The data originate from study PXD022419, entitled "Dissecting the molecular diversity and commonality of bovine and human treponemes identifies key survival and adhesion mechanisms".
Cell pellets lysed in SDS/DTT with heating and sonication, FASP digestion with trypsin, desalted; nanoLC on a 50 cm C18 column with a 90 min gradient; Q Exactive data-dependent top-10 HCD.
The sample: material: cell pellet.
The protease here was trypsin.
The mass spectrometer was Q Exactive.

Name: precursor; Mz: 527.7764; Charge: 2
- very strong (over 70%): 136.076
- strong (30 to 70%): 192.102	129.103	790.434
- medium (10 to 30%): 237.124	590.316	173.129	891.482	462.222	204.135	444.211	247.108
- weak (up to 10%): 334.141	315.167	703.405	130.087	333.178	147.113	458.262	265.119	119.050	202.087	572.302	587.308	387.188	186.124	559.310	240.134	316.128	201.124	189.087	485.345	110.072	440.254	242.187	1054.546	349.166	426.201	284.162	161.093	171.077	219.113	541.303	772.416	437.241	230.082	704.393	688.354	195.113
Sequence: YTSIKEEGK - 99%
Modified residues: none | Formula: C46H75N11O17 | Calculated mass: 1053.5342 Da | Bond coverage: 8 of 8 | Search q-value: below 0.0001 | From protein: ABC transporter, substrate-binding protein, family 3 (FUT82_03680, A0A0B7GX12) | Location: 29-37 | Precursor neutral mass: 1053.538 Da | Order taken from the database: none
Ion assignments:
147.11	y1
204.14	y2
333.18	y3
462.22	y4
590.32	y5
703.41	y6
790.43	y7
891.48	y8
265.12	b2
129.10	y1-H2O
130.09	y1-NH3
186.12	y2-H2O
315.17	y3-H2O
444.21	y4-H2O
572.30	y5-H2O
772.42	y7-H2O
437.24	y8-H2O^2+
247.11	b2-H2O
334.14	b3-H2O
237.12	a2
1054.55	precursor
161.09	internal TS-CO
171.08	internal TS-H2O
173.13	internal SI-CO
189.09	internal TS
201.12	internal SI
242.19	internal IK
387.19	internal KEE
458.26	internal SIKE
136.08	Y immonium